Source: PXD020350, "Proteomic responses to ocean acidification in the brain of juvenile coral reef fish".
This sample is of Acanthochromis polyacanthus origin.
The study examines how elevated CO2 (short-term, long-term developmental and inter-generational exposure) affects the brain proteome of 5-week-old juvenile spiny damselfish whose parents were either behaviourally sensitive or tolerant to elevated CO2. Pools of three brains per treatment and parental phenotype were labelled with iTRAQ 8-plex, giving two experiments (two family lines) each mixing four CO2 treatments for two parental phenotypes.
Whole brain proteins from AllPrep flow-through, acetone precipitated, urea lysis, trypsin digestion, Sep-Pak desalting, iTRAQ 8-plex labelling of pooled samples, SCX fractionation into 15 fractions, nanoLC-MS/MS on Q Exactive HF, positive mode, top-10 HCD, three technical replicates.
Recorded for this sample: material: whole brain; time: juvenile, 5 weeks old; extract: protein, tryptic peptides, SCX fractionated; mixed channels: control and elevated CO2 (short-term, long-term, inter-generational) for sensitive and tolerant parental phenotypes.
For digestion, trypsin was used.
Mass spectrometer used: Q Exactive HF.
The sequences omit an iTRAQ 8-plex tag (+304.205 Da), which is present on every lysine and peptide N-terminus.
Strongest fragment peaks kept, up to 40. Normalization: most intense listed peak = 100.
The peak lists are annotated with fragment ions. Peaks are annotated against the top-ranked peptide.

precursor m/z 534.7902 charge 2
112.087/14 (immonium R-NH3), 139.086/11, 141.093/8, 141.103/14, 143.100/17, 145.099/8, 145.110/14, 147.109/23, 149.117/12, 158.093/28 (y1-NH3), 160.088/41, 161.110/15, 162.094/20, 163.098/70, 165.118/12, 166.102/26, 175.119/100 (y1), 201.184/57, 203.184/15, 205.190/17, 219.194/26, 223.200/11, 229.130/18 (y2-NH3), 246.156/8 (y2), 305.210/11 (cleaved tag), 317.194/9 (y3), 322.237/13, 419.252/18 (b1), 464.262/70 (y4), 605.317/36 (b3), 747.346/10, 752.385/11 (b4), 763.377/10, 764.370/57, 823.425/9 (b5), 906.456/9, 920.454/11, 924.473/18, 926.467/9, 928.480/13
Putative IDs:
- NADFAAR	99%
Chemical formula: C39[13C]7H73N14[15N]O14
Intensity explained: 37%
Backbone bonds with an ion: 5 of 6
Measured neutral mass: 1067.566 Da